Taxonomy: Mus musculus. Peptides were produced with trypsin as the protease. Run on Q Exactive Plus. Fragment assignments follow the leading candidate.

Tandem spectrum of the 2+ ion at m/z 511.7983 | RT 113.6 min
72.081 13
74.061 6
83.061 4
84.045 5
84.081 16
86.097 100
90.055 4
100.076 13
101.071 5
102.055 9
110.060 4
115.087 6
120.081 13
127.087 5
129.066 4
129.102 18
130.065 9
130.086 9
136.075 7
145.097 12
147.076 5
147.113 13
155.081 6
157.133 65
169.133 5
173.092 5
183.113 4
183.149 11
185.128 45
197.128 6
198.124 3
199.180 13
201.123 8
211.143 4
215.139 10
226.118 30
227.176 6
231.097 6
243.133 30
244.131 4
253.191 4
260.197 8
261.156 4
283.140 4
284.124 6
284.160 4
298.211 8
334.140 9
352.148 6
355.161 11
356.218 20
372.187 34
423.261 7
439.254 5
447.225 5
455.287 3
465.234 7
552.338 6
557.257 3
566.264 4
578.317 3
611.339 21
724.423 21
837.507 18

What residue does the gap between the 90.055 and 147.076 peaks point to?
The gap amounts to 57.021; the matching residue is glycine (G) at residue mass 57.021.

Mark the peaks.
86.097 = immonium L/I; 372.187 = y(4); 243.133 = b(2); 356.218 = b(3); 72.081 = immonium V; 355.161 = y(4)-NH3; 215.139 = a(2); 102.055 = immonium E; 552.338 = b(5); 147.076 = y(2); 101.071 = immonium Q; 439.254 = ELVP internal; 84.045 = immonium E-H2O; 90.055 = y(1); 129.066 = y(2)-H2O; 283.140 = PQG internal; 455.287 = b(4)

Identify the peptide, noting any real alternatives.
LELVPVPQGA (confident)

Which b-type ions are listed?
b2, b3, b4 and b5.

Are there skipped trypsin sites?
No site was missed.

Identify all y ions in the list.
y1, y2 and y4.

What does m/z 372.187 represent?
The peak at m/z 372.187 is the ion y(4), which here means the last 4 residues (PQGA), charge 1+.